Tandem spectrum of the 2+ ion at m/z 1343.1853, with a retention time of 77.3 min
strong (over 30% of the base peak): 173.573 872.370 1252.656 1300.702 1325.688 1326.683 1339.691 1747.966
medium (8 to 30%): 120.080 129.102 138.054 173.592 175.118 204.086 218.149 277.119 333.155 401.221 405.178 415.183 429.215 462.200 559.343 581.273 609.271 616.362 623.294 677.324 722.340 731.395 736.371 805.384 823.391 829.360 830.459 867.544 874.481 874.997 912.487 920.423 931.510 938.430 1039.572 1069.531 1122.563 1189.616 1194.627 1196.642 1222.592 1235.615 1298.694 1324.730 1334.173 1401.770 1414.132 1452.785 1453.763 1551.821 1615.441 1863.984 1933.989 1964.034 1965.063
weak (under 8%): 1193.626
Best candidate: FEQGFITDPVVLSPSHTVGDVLEAK
ID confidence: 99%
PTMs: none
Theoretical neutral mass: 2684.3697 Da
Mass error: -5.1 ppm
Share of listed intensity explained: 45%
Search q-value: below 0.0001
Species: Mus musculus
Measured neutral mass: 2684.356 Da
Ions assigned: 120.080 -> immonium F, 129.102 -> y1-H2O, 218.149 -> y2, 277.119 -> b2, 333.155 -> int. QGF, 405.178 -> b3, 462.200 -> b4, 559.343 -> y5, 581.273 -> a5, 609.271 -> b5, 722.340 -> b6, 731.395 -> y7, 805.384 -> b7-H2O, 823.391 -> b7, 830.459 -> y8, 874.481 -> y17²⁺, 920.423 -> b8-H2O, 931.510 -> y9, 938.430 -> b8, 1196.642 -> y23-NH3²⁺, 1235.615 -> y12-NH3, 1252.656 -> y12, 1334.173 -> precursor-H2O²⁺, 1339.691 -> y13, 1452.785 -> y14, 1551.821 -> y15, 1747.966 -> y17, 1964.034 -> y19

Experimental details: Sample species: Mus musculus. Sample conditions: material: lacrimal gland; strain: NOR/LtJ (NOD-derived); health: Sjögren's disease model (dry eye); time: 38 weeks of age; extract: urea lysate, S-Trap tryptic digest. Digestion enzyme: trypsin. Fragment spectra were generated by HCD and measured on Orbitrap Fusion ETD.